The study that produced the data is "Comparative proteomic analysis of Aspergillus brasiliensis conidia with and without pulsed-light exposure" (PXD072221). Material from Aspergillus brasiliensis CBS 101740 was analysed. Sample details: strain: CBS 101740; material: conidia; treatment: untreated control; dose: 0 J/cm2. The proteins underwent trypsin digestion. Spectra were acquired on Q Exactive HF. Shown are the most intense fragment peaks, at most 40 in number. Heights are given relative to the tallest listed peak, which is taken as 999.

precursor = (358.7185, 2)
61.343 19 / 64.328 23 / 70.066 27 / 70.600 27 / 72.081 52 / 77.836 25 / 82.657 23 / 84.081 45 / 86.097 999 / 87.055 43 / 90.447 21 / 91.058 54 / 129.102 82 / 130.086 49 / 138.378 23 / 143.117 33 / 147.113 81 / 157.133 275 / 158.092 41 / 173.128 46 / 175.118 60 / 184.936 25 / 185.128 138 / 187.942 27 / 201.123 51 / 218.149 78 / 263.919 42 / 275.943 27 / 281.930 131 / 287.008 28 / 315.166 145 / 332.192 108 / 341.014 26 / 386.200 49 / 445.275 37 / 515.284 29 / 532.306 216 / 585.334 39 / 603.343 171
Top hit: LASLNAK - 99%
Modified residues: none | Chemical formula: C31H57N9O10 | Matched intensity: 77% | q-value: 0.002 | Protein: Stress response protein ish1 (ASPBRDRAFT_125142, A0A1L9UJN0) | Location: 186-192 | Species: Aspergillus brasiliensis | Precursor neutral mass: 715.422 Da | Stretches of unproven order: none
Interpreted peaks:
86.10	immonium L/I
157.13	a2
532.31	y5
603.34	y6
315.17	y3-NH3
185.13	b2
332.19	y3
129.10	y1-H2O
147.11	y1
218.15	y2
201.12	y2-NH3
386.20	internal-ASLN
130.09	y1-NH3
84.08	immonium K-NH3
87.06	immonium N
585.33	y6-H2O
445.28	y4
515.28	y5-NH3